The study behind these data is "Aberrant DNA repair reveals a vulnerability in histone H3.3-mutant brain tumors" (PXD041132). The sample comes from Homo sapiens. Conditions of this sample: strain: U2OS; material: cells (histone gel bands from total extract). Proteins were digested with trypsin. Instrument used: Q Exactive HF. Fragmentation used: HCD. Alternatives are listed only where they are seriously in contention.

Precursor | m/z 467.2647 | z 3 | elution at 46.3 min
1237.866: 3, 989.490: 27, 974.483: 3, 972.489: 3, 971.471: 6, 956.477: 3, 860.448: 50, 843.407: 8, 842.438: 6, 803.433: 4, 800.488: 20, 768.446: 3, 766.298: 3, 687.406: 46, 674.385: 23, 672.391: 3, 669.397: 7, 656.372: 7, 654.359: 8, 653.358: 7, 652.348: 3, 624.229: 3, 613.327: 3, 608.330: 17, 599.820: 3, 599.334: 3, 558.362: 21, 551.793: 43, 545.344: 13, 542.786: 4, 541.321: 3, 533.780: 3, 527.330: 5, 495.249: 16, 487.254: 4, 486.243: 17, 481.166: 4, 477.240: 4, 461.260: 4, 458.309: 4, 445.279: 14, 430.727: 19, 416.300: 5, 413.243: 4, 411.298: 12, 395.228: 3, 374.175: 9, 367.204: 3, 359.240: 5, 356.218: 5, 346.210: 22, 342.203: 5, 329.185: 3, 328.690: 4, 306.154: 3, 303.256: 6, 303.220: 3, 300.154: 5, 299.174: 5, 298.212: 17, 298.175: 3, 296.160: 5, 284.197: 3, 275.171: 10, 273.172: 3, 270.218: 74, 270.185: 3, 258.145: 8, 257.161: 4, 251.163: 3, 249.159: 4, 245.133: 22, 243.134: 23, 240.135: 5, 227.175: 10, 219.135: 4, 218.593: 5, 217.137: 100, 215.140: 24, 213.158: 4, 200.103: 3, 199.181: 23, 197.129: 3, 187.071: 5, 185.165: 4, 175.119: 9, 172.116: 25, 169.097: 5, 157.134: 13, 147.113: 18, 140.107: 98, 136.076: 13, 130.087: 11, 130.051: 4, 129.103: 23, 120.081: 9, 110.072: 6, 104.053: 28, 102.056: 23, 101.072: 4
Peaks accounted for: 147.11 -> y1 +K, 416.30 -> y3 +RL, 545.34 -> y4 +E, 273.17 -> y4²⁺, 674.39 -> y5 +E, 803.43 -> y6 +E, 860.45 -> y7 +G, 430.73 -> y7²⁺, 989.49 -> y8 +E, 495.25 -> y8²⁺, 551.79 -> y9²⁺ +L, 608.33 -> y10²⁺ +L, 298.21 -> b2 +K[Propionyl]L, 411.30 -> b3 +L, 129.10 -> y1-H2O, 130.09 -> y1-NH3, 527.33 -> y4-H2O, 656.37 -> y5-H2O, 328.69 -> y5-H2O²⁺, 329.19 -> y5-NH3²⁺, 842.44 -> y7-H2O, 971.47 -> y8-H2O, 486.24 -> y8-H2O²⁺, 542.79 -> y9-H2O²⁺, 599.33 -> y10-H2O²⁺, 599.82 -> y10-NH3²⁺, 157.13 -> a1, 270.22 -> a2, 461.26 -> p-H2O³⁺, 300.15 -> internal LEG, 356.22 -> internal LLE, 413.24 -> internal LLEG, 102.06 -> immonium E
Hits:
  K[Propionyl]LLEGEEERLK - 0.90
Modifications: propionylation on K1
Formula: C61H106N16O21
Precursor error: +0.3 ppm
Cleavages seen: 9 of 10